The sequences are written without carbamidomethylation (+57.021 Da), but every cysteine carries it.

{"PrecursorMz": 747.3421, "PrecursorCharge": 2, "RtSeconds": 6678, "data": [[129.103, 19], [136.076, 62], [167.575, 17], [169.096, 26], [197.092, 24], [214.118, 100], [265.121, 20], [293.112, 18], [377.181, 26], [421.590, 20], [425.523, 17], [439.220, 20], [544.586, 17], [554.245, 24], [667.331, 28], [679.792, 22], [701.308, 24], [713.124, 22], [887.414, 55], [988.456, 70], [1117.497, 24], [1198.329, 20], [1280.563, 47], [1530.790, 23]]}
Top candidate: VNYETGYIDYEK (99%)
Modifications: none | Chemical formula: C68H96N14O24 | Monoisotopic mass: 1492.6722 Da | Precursor error: -1.7 ppm | Explained intensity: 69% | Bonds covered: 7 of 11 | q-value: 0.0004 | Protein match: Serine hydroxymethyltransferase (LOC112292574, A9TQS1) | Protein positions: 167-178 | Organism: Physcomitrium patens | Residues whose order the peaks leave open: V1-N2, G6-Y7, Y10-K12
Fragment assignments: 129.10: y1-H2O | 136.08: imm. Y | 197.09: b2-NH3 | 214.12: b2 | 293.11: int(YE) | 377.18: b3 | 439.22: y3 | 554.25: y4 | 667.33: y5 | 887.41: y7 | 988.46: y8 | 1117.50: y9 | 1280.56: y10

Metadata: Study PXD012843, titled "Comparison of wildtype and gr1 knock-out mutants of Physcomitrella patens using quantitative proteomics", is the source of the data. Origin (species): Physcomitrium patens. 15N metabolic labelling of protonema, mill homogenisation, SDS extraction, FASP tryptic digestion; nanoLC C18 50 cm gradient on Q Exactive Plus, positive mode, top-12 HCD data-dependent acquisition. Conditions of this sample: material: protonema; treatment: low light; mixed genotypes: wild type background (plastid roGFP2 sensor line) and gr1 knockout. enzyme=trypsin. Frag. method: HCD.